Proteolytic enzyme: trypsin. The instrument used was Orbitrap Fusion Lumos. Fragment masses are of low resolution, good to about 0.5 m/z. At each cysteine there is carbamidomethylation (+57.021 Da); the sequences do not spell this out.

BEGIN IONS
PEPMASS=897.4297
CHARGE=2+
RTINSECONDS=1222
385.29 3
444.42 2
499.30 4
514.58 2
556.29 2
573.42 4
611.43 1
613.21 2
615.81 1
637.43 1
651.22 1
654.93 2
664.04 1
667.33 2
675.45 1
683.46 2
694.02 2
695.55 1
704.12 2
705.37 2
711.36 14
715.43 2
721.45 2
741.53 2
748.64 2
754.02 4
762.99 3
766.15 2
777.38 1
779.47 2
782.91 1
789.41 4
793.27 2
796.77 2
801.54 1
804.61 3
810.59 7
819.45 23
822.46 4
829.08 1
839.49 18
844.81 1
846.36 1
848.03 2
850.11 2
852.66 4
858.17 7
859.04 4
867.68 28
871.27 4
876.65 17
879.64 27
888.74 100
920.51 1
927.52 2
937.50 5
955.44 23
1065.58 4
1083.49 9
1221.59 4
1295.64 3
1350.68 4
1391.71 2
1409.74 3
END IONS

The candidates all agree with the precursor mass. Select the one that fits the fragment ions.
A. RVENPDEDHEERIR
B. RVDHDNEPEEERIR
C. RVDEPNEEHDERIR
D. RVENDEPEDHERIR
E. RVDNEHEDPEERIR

Answer: A

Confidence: 99%
Matched peaks:
ion	m/z
b3+	385.29
y3+	444.42
b4+	499.30
y4+	573.42
y11++	705.37
b6+	711.36
y13++	819.45
y6+	839.49
parent-H2O++	888.74
b8+	955.44
y8-H2O+	1065.58
y8+	1083.49
b10+	1221.59
y10+	1295.64
b11+	1350.68
y11+	1409.74